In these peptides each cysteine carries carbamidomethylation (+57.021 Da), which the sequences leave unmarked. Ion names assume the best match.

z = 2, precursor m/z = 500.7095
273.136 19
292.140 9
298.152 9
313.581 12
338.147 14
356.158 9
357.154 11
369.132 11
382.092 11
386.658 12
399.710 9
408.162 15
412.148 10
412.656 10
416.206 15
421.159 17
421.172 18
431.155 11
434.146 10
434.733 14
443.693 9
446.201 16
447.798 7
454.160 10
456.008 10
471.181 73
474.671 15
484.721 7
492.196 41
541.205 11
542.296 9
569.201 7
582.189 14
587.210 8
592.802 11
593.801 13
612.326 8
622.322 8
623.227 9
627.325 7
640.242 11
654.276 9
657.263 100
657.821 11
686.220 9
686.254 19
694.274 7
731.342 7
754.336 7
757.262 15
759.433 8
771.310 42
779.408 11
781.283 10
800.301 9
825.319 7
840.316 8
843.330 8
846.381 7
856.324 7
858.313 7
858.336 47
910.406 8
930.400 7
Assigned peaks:
ion	m/z
y3-18	338.15
y3	356.16
y7-17^2+	421.16
internal-WDE	431.16
y4	471.18
p-17^2+	492.20
y5	657.26
y6	771.31
y7-18	840.32
y7	858.34
Possible sequences:
1. AASNWDEAH | confident
Monoisotopic mass: 999.4046 Da; Explained intensity: 39%; Bond coverage: 5 of 8; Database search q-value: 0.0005; Neutral mass: 999.404 Da

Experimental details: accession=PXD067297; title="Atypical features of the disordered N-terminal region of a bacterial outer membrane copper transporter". Taxon: Caulobacter vibrioides NA1000. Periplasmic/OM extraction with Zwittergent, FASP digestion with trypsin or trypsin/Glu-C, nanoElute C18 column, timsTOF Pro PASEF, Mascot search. Sample details: strain: NA1000; medium: PYE. The sample was digested using trypsin. The experiment used timsTOF Pro as its mass spectrometer.